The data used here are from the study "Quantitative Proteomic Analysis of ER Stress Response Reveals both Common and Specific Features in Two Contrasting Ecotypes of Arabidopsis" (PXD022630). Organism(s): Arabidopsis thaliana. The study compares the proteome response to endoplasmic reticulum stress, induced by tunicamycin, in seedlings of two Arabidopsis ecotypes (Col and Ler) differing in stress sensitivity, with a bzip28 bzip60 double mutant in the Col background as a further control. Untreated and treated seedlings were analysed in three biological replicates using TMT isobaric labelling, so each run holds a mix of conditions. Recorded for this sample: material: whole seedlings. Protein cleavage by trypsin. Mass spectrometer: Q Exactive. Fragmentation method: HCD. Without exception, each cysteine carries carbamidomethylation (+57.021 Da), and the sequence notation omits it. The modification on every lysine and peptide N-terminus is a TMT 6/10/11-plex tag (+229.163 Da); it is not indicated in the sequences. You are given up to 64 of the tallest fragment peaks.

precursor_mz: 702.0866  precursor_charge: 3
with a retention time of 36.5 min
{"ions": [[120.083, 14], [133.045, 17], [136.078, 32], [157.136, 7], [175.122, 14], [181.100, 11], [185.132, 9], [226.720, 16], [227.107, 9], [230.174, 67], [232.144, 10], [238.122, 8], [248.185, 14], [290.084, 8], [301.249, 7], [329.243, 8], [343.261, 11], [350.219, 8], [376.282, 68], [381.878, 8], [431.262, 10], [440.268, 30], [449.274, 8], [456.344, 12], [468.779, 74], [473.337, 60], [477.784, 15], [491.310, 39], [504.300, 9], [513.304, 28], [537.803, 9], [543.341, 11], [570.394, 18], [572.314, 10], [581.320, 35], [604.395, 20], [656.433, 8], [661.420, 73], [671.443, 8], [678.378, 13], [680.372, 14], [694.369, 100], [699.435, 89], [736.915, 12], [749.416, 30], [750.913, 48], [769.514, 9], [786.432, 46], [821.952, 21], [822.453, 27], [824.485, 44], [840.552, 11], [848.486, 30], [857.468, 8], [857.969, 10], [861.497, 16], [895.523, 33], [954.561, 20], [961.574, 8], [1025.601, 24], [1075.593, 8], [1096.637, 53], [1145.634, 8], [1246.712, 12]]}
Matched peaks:
| m/z | ion |
|---|---|
| 376.282 | y1 +K |
| 491.310 | y2 +D |
| 604.395 | y3 +L |
| 661.420 | y4 +G |
| 824.485 | y5 +Y |
| 895.523 | y6 +A |
| 343.261 | b1 +I |
| 456.344 | b2 +I |
| 570.394 | b3 +N |
| 699.435 | b4 +E |
| 954.561 | b7 +PTG |
| 1025.601 | b8 +A |
| 1096.637 | b9 +A |
| 671.443 | a4 |
| 157.136 | AI-CO internal |
| 185.132 | AI internal |
| 227.107 | EP internal |
| 136.078 | immonium Y |
| 230.174 | intact tag |
Interpretation: IINEPTGAAIAYGLDK
Certainty: almost certain, 99%
Molecular formula: C90[13C]8H160N20[15N]2O28; Calculated monoisotopic mass: 2103.1982 Da; Precursor mass error: +18.9 ppm; Explained intensity: 42%; Order not shown by the fragments: P5-G7